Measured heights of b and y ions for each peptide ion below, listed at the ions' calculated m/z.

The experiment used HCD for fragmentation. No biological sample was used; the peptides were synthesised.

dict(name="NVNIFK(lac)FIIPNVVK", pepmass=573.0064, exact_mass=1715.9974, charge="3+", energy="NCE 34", mz=[147.113, 173.128, 214.119, 246.181, 278.676, 328.162, 345.250, 394.719, 441.246, 459.293, 556.345, 588.314, 669.429, 782.513, 788.430, 929.582, 935.499, 1129.698, 1276.766], int=[7, 6, 20, 6, 5, 21, 5, 3, 21, 5, 100, 10, 36, 15, 10, 20, 7, 2, 2], ann=["y1", "y3^2+", "b2", "y2", "y5^2+", "b3", "y3", "b6^2+", "b4", "y4", "y5", "b5", "y6", "y7", "b6", "y8", "b7", "y9", "y10"])

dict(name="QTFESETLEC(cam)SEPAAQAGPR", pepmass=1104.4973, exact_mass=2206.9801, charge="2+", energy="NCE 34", mz=[175.119, 230.114, 272.172, 329.193, 377.182, 400.230, 506.225, 528.289, 593.257, 599.326, 670.363, 722.299, 767.416, 823.347, 896.458, 936.431, 983.490, 1065.474, 1143.521, 1272.564, 1385.648, 1486.695, 1615.738, 1702.770, 1831.813, 1978.881], int=[4, 16, 5, 15, 5, 15, 7, 13, 2, 10, 5, 2, 100, 2, 19, 1, 39, 1, 66, 68, 35, 33, 11, 15, 4, 3], ann=["y1", "b2", "y2", "y3", "b3", "y4", "b4", "y5", "b5", "y6", "y7", "b6", "y8", "b7", "y9", "b8", "y10", "b9", "y11", "y12", "y13", "y14", "y15", "y16", "y17", "y18"])

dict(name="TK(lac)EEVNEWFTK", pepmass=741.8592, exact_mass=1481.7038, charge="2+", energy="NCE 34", mz=[147.113, 248.160, 302.171, 330.166, 395.229, 431.214, 560.256, 581.308, 591.277, 710.351, 824.394, 923.462, 1052.505, 1181.547], int=[68, 34, 85, 17, 46, 10, 11, 32, 38, 24, 29, 33, 28, 100], ann=["y1", "y2", "b2", "b5^2+", "y3", "b3", "b4", "y4", "y9^2+", "y5", "y6", "y7", "y8", "y9"])

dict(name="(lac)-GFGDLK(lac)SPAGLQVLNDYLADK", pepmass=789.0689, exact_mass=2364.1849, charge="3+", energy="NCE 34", mz=[147.113, 262.140, 277.118, 333.177, 334.140, 446.261, 449.167, 562.251, 609.324, 724.351, 758.904, 838.394, 951.478, 1050.547, 1178.605], int=[18, 19, 100, 37, 43, 32, 98, 32, 40, 18, 12, 59, 64, 62, 30], ann=["y1", "y2", "b2", "y3", "b3", "y4", "b4", "b5", "y5", "y6", "y14^2+", "y7", "y8", "y9", "y10"])

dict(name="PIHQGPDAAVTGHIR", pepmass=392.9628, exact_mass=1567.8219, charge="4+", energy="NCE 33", mz=[174.605, 175.119, 211.144, 213.135, 228.138, 238.634, 241.645, 267.145, 288.203, 292.169, 315.672, 341.703, 346.189, 348.203, 373.185, 377.222, 408.704, 412.741, 425.262, 470.254, 476.262, 482.283, 533.283, 583.331, 682.399, 745.363, 753.437, 816.400, 824.474, 887.437, 939.501], int=[3, 44, 4, 16, 2, 7, 9, 11, 24, 14, 1, 3, 3, 17, 29, 4, 9, 2, 12, 3, 4, 50, 12, 100, 29, 9, 17, 8, 7, 6, 8], ann=["b3^2+", "y1", "b2", "y3^2+", "y6^3+", "b4^2+", "y4^2+", "b5^2+", "y2", "y5^2+", "b6^2+", "y6^2+", "y10^3+", "b3", "b7^2+", "y7^2+", "b8^2+", "y8^2+", "y3", "y9^2+", "b4", "y4", "b5", "y5", "y6", "b7", "y7", "b8", "y8", "b9", "y9"])